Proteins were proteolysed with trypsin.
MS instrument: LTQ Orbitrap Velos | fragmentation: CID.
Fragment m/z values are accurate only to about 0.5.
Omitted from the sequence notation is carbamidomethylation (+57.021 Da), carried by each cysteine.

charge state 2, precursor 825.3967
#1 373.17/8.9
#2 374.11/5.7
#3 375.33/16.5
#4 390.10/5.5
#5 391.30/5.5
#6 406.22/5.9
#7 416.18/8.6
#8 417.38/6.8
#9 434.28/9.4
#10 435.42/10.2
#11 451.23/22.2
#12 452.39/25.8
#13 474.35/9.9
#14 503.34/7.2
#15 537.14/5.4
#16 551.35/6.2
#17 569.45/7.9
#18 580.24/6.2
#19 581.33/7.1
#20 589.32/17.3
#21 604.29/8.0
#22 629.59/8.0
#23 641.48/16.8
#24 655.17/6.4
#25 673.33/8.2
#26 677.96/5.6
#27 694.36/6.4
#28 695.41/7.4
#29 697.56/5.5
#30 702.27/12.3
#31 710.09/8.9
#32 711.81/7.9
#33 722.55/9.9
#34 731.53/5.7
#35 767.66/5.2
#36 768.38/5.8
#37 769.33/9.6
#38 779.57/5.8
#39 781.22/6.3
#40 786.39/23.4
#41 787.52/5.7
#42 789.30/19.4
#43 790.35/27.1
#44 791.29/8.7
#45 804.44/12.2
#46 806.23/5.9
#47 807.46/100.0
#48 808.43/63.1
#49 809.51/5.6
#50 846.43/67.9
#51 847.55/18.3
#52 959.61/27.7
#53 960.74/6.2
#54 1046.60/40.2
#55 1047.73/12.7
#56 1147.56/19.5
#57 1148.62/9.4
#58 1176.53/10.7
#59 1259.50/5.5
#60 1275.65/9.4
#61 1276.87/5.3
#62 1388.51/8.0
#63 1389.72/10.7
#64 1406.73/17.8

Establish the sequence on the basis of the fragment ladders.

The precursor at m/z 825.3967, charge 2+, has a neutral mass of 1648.779 Da.

The y series goes from the C-terminus, and its starting value is water plus a proton (19.018):
y(n) 373.17: +354.15 = an unassigned stretch
y(n) 474.35: +101.18 = T
y(n) 589.32: +114.97 = D
y(n) 702.27: +112.95 = L/I
y(n) 789.30: +87.03 = S
y(n) 846.43: +57.13 = G
y(n) 959.61: +113.18 = L/I
y(n) 1046.60: +86.99 = S
y(n) 1147.56: +100.96 = T
y(n) 1275.65: +128.09 = K/Q
How far from the last y ion to MH+? 374.14 = an unassigned stretch

b fragments, read from the N-terminus, starting with one proton (1.007):
b(n) 375.33: +374.32 = an unassigned stretch
b(n) 503.34: +128.01 = K/Q
b(n) 604.29: +100.95 = T
b(n) 804.44: +200.15 = possibly A + E, or L/I + S, or T + V
b(n) 1176.53: +372.09 = maybe W + W
b(n) 1406.73: +230.20 = possibly D + D, or E + T, or M + V
Whole peptide (MH+, less water) minus the last b ion: 225.05 = possibly K/Q + P

b 1406.73 plus y 373.17 differs from the neutral mass plus two protons by 129.11 = E

Putting the steps together: {374.32}(K/Q)TSLGSLDTE{225.05}. This is not a full sequence. Mass does not tell L from I, so L stands for either.

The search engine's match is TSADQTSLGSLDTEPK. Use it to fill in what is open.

TSAD weighs 374.144, for the gap of 374.32.
PK weighs 225.148, for the gap of 225.05.
The peptide's calculated mass is 1648.779 Da.

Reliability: 99%
Explained peaks: 373.17 y(3) | 375.33 b(4) | 474.35 y(4) | 503.34 b(5) | 589.32 y(5) | 604.29 b(6) | 629.59 y(12)-H2O++ | 673.33 b(7)-H2O | 702.27 y(6) | 722.55 y(14)-H2O++ | 731.53 y(14)++ | 786.39 b(8)-H2O | 789.30 y(7) | 804.44 b(8) | 846.43 y(8) | 847.55 y(8) iso1 | 959.61 y(9) | 960.74 y(9) iso1 | 1046.60 y(10) | 1047.73 y(10) iso1 | 1147.56 y(11) | 1148.62 y(11) iso1 | 1176.53 b(12) | 1259.50 b(13)-H2O | 1275.65 y(12) | 1389.72 b(14)-NH3 | 1406.73 b(14)